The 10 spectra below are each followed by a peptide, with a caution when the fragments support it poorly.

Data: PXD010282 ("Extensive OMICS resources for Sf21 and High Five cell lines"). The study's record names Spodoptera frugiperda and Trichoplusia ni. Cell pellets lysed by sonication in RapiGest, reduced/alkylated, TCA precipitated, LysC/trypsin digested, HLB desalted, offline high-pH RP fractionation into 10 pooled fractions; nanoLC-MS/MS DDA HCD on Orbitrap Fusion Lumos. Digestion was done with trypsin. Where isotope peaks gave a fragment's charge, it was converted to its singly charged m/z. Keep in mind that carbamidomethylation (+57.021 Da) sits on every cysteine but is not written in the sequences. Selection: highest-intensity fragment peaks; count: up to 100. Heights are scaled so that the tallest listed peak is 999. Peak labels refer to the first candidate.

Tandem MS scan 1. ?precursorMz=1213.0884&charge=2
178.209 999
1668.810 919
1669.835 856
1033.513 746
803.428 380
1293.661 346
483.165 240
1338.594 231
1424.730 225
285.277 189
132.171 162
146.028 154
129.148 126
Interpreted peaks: {"y7": 803.428, "y9 +TE": 1033.513, "y11 +FI": 1293.661, "y12 +M": 1424.730, "y14 +PF": 1668.810}
Assignment: AGQSLEGNPFMFITETQNEALK (confidence 60%)
Observed mass: 2424.162 Da

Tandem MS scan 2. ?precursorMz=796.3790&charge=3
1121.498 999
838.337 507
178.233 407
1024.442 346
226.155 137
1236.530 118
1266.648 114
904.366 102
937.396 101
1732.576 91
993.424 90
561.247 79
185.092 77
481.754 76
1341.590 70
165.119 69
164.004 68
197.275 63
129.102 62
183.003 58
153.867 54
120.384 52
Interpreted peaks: {"y8": 838.337, "y9 +V": 937.396, "y10 +S": 1024.442, "y11 +P": 1121.498, "y11^2": 561.247, "y12 +D": 1236.530, "b13": 1266.648, "y1-H2O": 129.102, "b10-NH3^2": 481.754, "internal PS": 185.092, "internal PK": 226.155}
Assignment: LPKPTEGANATADPSVDESSSDAK (confidence 60%)
Observed mass: 2386.115 Da

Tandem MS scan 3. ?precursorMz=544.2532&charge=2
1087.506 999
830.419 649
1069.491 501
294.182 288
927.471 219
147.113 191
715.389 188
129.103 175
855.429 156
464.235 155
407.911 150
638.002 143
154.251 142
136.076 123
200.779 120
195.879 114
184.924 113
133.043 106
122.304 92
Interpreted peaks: {"y1 +K": 147.113, "y2 +F": 294.182, "y6": 715.389, "y7 +D": 830.419, "y8 +P": 927.471, "y8^2": 464.235, "y1-H2O": 129.103, "a1": 133.043, "prec": 1087.506}
Assignment: CPDGVQHFK (confidence 99%)
Intensity explained: 64% | Backbone bonds with an ion: 5 of 8 | Observed mass: 1086.492 Da

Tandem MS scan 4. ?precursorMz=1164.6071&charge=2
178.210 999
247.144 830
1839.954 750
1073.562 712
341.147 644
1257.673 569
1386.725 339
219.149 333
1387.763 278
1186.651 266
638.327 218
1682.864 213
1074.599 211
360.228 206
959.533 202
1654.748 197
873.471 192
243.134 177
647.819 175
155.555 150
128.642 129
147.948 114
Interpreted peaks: {"y8": 959.533, "y9 +N": 1073.562, "y10 +L": 1186.651, "y11 +A": 1257.673, "y12 +E": 1386.725, "y16": 1839.954, "b2 +FV": 247.144, "b3 +L": 360.228, "a2": 219.149, "internal LE": 243.134, "internal PQD": 341.147}
Assignment: FVLEPQDIEALNQLSEQNIK (confidence 90%)
Intensity explained: 64% | Backbone bonds with an ion: 8 of 19 | Protein: Protein ABHD18 (LOC113502966, A0A7E5WIK8) | Organism: Trichoplusia ni | Observed mass: 2327.200 Da

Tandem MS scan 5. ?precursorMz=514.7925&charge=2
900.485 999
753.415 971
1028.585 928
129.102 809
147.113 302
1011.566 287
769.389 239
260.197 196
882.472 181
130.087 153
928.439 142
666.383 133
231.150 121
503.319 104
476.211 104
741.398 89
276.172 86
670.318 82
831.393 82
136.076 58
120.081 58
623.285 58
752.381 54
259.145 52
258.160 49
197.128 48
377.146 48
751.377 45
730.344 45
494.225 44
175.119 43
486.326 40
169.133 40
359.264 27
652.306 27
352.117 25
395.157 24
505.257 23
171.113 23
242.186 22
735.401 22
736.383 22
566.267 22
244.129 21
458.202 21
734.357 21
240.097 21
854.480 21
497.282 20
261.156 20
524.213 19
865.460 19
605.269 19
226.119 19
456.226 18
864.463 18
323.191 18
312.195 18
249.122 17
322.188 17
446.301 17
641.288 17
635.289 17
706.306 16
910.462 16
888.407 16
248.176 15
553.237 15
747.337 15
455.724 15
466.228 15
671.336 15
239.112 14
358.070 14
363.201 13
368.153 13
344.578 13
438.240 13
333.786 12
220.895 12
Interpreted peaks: {"y1 +K": 147.113, "y2 +L": 260.197, "y3 +V": 359.264, "y4 +S": 446.301, "y5 +G": 503.319, "y6 +Y": 666.383, "y7 +S": 753.415, "y8 +F": 900.485, "b2 +KF": 276.172, "b3 +S": 363.201, "b6 +YGS": 670.318, "b7 +V": 769.389, "b8 +L": 882.472, "y1-H2O": 129.102, "y1-NH3": 130.087, "y2-H2O": 242.186, "y7-H2O": 735.401, "y7-NH3": 736.383, "b2-H2O": 258.160, "b2-NH3": 259.145, "b5-NH3": 566.267, "b6-H2O": 652.306, "b7-H2O": 751.377, "b8-H2O": 864.463, "a2": 248.176, "a7": 741.398, "a8": 854.480, "prec": 1028.585, "internal GSV-H2O": 226.119, "internal GSV": 244.129, "internal SYGS": 395.157, "immonium F": 120.081, "immonium Y": 136.076, "b8-H2O+i": 865.460}
Assignment: KFSYGSVLK (confidence 99%)
Intensity explained: 77% | Backbone bonds with an ion: 8 of 8 | Protein: RNA helicase (LOC113495046, A0A7E5VM76) | Organism: Trichoplusia ni | Observed mass: 1027.570 Da

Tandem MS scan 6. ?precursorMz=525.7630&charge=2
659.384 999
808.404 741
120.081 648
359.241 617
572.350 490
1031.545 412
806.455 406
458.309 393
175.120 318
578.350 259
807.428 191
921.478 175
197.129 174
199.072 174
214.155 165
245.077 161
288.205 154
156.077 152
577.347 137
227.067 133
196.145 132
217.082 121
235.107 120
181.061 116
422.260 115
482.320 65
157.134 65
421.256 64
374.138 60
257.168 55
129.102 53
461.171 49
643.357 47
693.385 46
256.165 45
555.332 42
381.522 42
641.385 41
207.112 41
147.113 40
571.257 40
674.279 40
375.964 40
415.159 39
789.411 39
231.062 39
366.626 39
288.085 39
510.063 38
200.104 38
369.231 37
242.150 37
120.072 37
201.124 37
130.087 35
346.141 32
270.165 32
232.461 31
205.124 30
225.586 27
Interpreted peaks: {"y1 +R": 175.120, "y2 +L": 288.205, "y3 +A": 359.241, "y4 +V": 458.309, "y5 +N": 572.350, "y6 +S": 659.384, "y7 +F": 806.455, "y8 +D": 921.478, "b2 +ED": 245.077, "y5-NH3": 555.332, "b2-H2O": 227.067, "b3-H2O": 374.138, "b4-H2O": 461.171, "b6-H2O": 674.279, "a2": 217.082, "internal FS-CO": 207.112, "internal FS": 235.107, "immonium F": 120.081}
Assignment: EDFSNVALR (confidence 99%)
Intensity explained: 55% | Backbone bonds with an ion: 8 of 8 | Protein: Supervillin-like (LOC113501174, A0A7E5WBG7) | Organism: Trichoplusia ni | Observed mass: 1049.511 Da

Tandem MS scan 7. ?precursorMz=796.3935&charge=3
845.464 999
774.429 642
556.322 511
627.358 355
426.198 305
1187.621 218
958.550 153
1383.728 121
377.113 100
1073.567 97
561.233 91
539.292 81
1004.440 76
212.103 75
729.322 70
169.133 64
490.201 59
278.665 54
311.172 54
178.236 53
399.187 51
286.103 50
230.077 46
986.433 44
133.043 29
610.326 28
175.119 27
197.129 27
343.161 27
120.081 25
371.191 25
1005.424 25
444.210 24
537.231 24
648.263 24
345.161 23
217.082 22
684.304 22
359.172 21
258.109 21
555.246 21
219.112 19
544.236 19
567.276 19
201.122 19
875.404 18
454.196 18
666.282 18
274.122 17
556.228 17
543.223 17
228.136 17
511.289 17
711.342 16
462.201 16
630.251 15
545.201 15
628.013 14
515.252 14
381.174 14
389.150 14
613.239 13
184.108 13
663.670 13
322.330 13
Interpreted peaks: {"y1 +R": 175.119, "y5": 556.322, "y5^2": 278.665, "y6 +A": 627.358, "y7 +F": 774.429, "y8 +A": 845.464, "y9 +I": 958.550, "y10 +D": 1073.567, "y11 +N": 1187.621, "y13 +PV": 1383.728, "b2 +TD": 217.082, "b3 +C": 377.113, "b4 +L": 490.201, "b5 +A": 561.233, "b6 +S": 648.263, "b8 +VQ": 875.404, "b9 +E": 1004.440, "y5-NH3": 539.292, "y6-NH3": 610.326, "b5-H2O": 543.223, "b6-H2O": 630.251, "b7-H2O": 729.322, "b9-H2O": 986.433, "a4": 462.201, "internal PV-CO": 169.133, "internal PN-CO": 184.108, "internal PV": 197.129, "internal PN": 212.103, "internal AF": 219.112, "internal VQ": 228.136, "internal ND": 230.077, "internal QE": 258.109, "internal CL": 274.122, "internal PVN": 311.172, "internal NDI": 343.161, "internal CLA": 345.161, "internal DCL": 389.150, "internal PVND": 426.198, "internal SVQE": 444.210, "immonium F": 120.081, "immonium C(cam)": 133.043}
Assignment: TDCLASVQEPVNDIAFAPNLGR (confidence 99%)
Intensity explained: 90% | Backbone bonds with an ion: 15 of 21 | Protein: Nucleoporin SEH1 (LOC113505304, A0A7E5WSG7) | Organism: Trichoplusia ni | Observed mass: 2386.159 Da

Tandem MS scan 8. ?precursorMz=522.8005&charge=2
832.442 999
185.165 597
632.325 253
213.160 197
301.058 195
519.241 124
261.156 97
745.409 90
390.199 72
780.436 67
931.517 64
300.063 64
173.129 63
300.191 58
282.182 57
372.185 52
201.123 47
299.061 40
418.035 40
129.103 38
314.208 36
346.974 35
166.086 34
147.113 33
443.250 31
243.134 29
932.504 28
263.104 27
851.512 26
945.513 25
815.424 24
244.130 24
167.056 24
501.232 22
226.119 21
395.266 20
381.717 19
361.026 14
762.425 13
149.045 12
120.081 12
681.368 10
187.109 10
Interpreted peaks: {"y1 +K": 147.113, "y2 +N": 261.156, "y3 +E": 390.199, "y4 +E": 519.241, "y5 +I": 632.325, "y6 +I": 745.409, "y7 +S": 832.442, "y8 +V": 931.517, "b2 +LV": 213.160, "b3 +S": 300.191, "y1-H2O": 129.103, "y2-NH3": 244.130, "y3-H2O": 372.185, "y4-H2O": 501.232, "b3-H2O": 282.182, "b4-H2O": 395.266, "a2": 185.165, "internal SI-CO": 173.129, "internal VS": 187.109, "internal SI": 201.123, "internal IE": 243.134, "internal SII": 314.208, "internal SIIE": 443.250}
Assignment: LVSIIEENK (confidence 99%)
Intensity explained: 81% | Backbone bonds with an ion: 8 of 8 | Protein: Centromere-associated protein E-like isoform X1 (LOC113505257, A0A7E5WSC0) | Organism: Trichoplusia ni | Observed mass: 1043.586 Da

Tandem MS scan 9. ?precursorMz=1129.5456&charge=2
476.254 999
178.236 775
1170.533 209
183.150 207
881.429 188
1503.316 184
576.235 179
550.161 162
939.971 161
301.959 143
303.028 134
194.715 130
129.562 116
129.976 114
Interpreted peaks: {"y4": 476.254, "y8": 881.429, "y11 +DSS": 1170.533}
Assignment: VLPLCTQYIDSSGNYAPMTK (confidence 60%)
Observed mass: 2257.077 Da

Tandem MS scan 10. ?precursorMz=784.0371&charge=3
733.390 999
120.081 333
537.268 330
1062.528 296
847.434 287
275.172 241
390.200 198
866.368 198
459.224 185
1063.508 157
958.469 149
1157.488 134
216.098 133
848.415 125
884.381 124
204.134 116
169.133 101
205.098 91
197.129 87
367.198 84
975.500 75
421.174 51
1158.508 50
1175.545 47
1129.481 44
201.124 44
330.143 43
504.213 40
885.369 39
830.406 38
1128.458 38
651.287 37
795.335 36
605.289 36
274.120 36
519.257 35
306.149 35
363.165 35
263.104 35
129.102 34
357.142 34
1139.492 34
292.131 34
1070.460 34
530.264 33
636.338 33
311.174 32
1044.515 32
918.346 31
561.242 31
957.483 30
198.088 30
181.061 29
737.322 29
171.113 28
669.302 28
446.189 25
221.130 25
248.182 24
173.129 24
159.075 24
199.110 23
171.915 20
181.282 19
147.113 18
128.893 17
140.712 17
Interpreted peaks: {"y1 +K": 147.113, "y2 +G": 204.134, "y3 +A": 275.172, "y4 +D": 390.200, "y5 +F": 537.268, "y6 +V": 636.338, "y7 +P": 733.390, "y7^2": 367.198, "y8 +N": 847.434, "y9 +Q": 975.500, "y10 +S": 1062.528, "b2 +FG": 205.098, "b3 +T": 306.149, "b4 +D": 421.174, "b9": 884.381, "y1-H2O": 129.102, "y5-H2O": 519.257, "y8-NH3": 830.406, "y9-H2O": 957.483, "y9-NH3": 958.469, "y10-H2O": 1044.515, "b5-H2O": 504.213, "b8-H2O": 795.335, "b9-H2O": 866.368, "b11-H2O": 1070.460, "b12-H2O": 1157.488, "internal GT": 159.075, "internal PV-CO": 169.133, "internal SI-CO": 173.129, "internal PV": 197.129, "internal SQ-H2O": 198.088, "internal SI": 201.124, "internal SQ": 216.098, "internal FD": 263.104, "internal FGS-H2O": 274.120, "internal FGS": 292.131, "internal NPV": 311.174, "internal SQN": 330.143, "internal FGSA": 363.165, "internal PVFD": 459.224, "internal PVFDA": 530.264, "immonium F": 120.081}
Assignment: FGTDTFGSAFGSISQNPVFDAGK (confidence 99%)
Intensity explained: 83% | Backbone bonds with an ion: 14 of 22 | Protein: E3 SUMO-protein ligase RanBP2-like (LOC113492734, A0A7E5VD10) | Organism: Trichoplusia ni | Observed mass: 2349.089 Da